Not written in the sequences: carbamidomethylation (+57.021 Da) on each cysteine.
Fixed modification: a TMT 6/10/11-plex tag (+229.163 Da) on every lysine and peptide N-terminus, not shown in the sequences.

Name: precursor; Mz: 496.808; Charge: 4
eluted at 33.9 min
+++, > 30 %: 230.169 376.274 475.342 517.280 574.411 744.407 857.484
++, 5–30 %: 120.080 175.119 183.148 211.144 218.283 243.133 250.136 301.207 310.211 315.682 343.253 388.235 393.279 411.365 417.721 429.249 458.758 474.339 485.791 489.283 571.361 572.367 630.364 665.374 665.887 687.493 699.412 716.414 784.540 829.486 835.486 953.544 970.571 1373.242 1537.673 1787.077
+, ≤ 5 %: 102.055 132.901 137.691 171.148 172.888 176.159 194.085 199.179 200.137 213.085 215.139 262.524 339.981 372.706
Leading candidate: ASELNLLETPLVVK, secure, 99%
Modifications: only the fixed ones
Chemical formula: C85[13C]8H160N18[15N]2O26
Theoretical neutral mass: 1983.2022 Da
Matched intensity: 72%
Backbone bonds with an ion: 12 of 13
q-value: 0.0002
From protein: AT-hook containing transcription factor 1 (AHCTF1, A0A8V0Y5R2)
Residues: 1167-1180
Observed mass: 1983.203 Da
Order not fixed by the main ion series: E8-T9
Assignments: 102.055: immonium E, 183.148: int. PL-28, 211.144: int. PL, 215.139: int. EL-28, 230.169: intact tag, 243.133: int. EL, 301.207: b1, 310.211: int. PLV, 376.274: y1, 388.235: b2, 475.342: y2, 489.283: a3, 517.280: b3, 574.411: y3, 630.364: b4, 687.493: y4, 716.414: a5, 744.407: b5, 784.540: y5, 857.484: b6, 953.544: b7-17, 970.571: b7

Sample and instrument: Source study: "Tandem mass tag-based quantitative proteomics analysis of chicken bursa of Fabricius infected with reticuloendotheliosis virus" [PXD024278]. In terms of species, the sample is from Gallus gallus. Conditions of this sample: strain: specific-pathogen-free chicken; material: bursa of Fabricius; fraction: 5. Digestion of the proteins employed trypsin. Recorded with HCD fragmentation (instrument: Q Exactive Plus).